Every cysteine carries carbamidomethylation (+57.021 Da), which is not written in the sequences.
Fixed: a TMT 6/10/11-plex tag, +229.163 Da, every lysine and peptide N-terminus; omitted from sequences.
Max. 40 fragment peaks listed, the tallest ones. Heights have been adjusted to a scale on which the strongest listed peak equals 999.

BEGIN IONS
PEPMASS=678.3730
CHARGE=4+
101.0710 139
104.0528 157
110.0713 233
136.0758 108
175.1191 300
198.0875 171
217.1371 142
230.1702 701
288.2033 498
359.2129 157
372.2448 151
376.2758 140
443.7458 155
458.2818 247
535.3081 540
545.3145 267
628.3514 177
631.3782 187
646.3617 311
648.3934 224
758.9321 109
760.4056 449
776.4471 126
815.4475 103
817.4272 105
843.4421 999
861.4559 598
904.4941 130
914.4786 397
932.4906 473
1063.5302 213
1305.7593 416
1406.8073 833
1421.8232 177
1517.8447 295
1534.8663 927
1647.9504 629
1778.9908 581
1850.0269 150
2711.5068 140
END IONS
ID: EVSTNTAMIQTSKTEITELR (firm)
Elemental formula: C109[13C]8H202N28[15N]2O40S; Calculated mass: 2709.4624 Da; Mass error: +0.2 ppm; Species: Homo sapiens; Precursor neutral mass: 2709.463 Da; Order not fixed by the main ion series: S12-K13, T14-E15, I16-E18
Fragment assignments:
- b6-H2O, 843.4421
- y11, 1534.8663
- y10, 1406.8073
- cleaved tag, 230.1702
- y12, 1647.9504
- b6, 861.4559
- y13, 1778.9908
- y2, 288.2033
- b7, 932.4906
- b5, 760.4056
- y9, 1305.7593
- b7-H2O, 914.4786
- b4, 646.3617
- y1, 175.1191
- y11-NH3, 1517.8447
- b3, 545.3145
- b2, 458.2818
- b8, 1063.5302
- y5, 631.3782
- b4-H2O, 628.3514
- immonium M, 104.0528
- b1, 359.2129
- b13, 1850.0269
- immonium Q, 101.0710
- a7, 904.4941
- y11-H2O 2+, 758.9321

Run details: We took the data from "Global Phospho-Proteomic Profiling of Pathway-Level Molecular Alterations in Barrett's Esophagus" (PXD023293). The sample was obtained from Homo sapiens. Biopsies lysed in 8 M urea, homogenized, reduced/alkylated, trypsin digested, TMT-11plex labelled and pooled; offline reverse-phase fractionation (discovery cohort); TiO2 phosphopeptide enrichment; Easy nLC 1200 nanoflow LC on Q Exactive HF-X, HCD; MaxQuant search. The sample: material: esophageal biopsy; multiplexed: Barrett's esophagus, paired adjacent normal and non-Barrett's control biopsies. Proteins were proteolysed with trypsin. The instrument used was Q Exactive HF-X. Note that fragments of known charge are reported as if singly charged.